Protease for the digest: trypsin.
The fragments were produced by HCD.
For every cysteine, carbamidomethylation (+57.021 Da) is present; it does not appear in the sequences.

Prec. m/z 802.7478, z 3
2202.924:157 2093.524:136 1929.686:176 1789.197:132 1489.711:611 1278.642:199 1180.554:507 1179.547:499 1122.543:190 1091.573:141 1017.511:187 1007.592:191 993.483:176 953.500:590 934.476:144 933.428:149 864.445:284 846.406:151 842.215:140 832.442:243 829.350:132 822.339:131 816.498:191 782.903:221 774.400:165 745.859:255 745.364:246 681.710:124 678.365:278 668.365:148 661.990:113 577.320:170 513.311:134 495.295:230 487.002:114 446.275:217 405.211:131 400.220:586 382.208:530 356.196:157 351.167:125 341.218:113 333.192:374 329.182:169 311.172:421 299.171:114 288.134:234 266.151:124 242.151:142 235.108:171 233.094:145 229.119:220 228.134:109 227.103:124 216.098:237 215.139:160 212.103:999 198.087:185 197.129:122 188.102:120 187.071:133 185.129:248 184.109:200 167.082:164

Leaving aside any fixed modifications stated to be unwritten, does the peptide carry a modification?
None to report.

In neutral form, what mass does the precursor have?
It comes to 2405.222 Da, via (m/z − 1.00728) × 3.

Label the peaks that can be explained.
333.19 is y2+ +WK; 446.28 is y3+ +L; 577.32 is y4+ +M; 678.37 is y5+ +T; 864.45 is y6+ +W; 993.48 is y7+ +E; 1122.54 is y8+ +E; 1179.55 is y9+ +G; 1278.64 is y10+ +V; 1489.71 is y12+ +PN; 745.36 is y12++; 185.13 is b2+ +AI; 299.17 is b3+ +N; 400.22 is b4+ +T; 513.31 is b5+ +I; 382.21 is b4-H2O+; 495.30 is b5-H2O+; 311.17 is internal VPN; 329.18 is internal INT; 405.21 is internal ASFV; 745.86 is y12++ iso1; 1180.55 is y9+ iso1

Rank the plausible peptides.
AINTIASFVPNVGEEWTMLWK
Estimated confidence: high
Competing matches: n/a

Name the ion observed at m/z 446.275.
For m/z 446.275, the assignment is y3+: the last 3 residues (LWK), charge 1+.

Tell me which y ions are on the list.
y2, y3, y4, y5, y6, y7, y8, y9, y10 and y12.

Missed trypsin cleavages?
The peptide contains none.